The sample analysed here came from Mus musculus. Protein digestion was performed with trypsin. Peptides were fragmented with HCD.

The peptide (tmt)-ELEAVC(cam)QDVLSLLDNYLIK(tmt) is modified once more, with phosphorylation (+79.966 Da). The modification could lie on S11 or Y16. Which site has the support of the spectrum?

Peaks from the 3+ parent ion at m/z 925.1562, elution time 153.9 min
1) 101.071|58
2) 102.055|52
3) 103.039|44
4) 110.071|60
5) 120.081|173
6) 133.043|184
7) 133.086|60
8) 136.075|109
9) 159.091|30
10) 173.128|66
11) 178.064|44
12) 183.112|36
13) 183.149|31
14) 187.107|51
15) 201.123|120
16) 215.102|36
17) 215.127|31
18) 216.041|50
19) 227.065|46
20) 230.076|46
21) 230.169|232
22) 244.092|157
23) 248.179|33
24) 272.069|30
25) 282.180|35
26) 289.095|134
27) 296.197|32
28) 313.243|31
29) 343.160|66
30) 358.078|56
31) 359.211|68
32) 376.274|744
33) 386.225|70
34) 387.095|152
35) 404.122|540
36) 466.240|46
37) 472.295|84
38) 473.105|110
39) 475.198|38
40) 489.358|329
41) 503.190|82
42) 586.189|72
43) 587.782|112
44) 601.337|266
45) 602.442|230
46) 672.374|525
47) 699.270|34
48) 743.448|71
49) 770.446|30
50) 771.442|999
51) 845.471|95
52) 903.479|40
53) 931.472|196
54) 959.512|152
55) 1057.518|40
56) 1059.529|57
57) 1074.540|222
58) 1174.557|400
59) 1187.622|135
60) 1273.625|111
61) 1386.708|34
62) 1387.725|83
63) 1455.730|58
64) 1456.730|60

Y16 fits y(5) at 959.512, y(6) at 1074.540 and y(7) at 1187.622; the alternative, S11, fails to. The peptide is (tmt)-ELEAVC(cam)QDVLSLLDNY(ph)LIK(tmt), with the modification on Y16.

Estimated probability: 99%
Peak identities: 101.071 immonium Q | 102.055 immonium E | 133.043 immonium C(cam) | 136.075 immonium Y | 173.128 int LS-CO | 183.112 int LS-H2O | 187.107 int DV-CO | 201.123 int LS | 215.102 int DV | 216.041 immonium Y(ph) | 230.076 int DN | 230.169 cleaved tag | 244.092 int QD | 289.095 int C(cam)Q | 343.160 int QDV | 358.078 int NY(ph) | 359.211 b(1) | 376.274 y(1) | 404.122 int C(cam)QD | 472.295 b(2) | 473.105 int DNY(ph) | 489.358 y(2) | 503.190 int VC(cam)QD | 586.189 int LDNY(ph) | 601.337 b(3) | 602.442 y(3) | 672.374 b(4) | 743.448 a(5) | 771.442 b(5) | 845.471 y(4) | 903.479 a(6) | 931.472 b(6) | 959.512 y(5) | 1057.518 y(6)-NH3 | 1059.529 b(7) | 1074.540 y(6) | 1174.557 b(8) | 1187.622 y(7) | 1273.625 b(9) | 1386.708 b(10) | 1455.730 b(11)-H2O | 1456.730 b(11)-H2O+i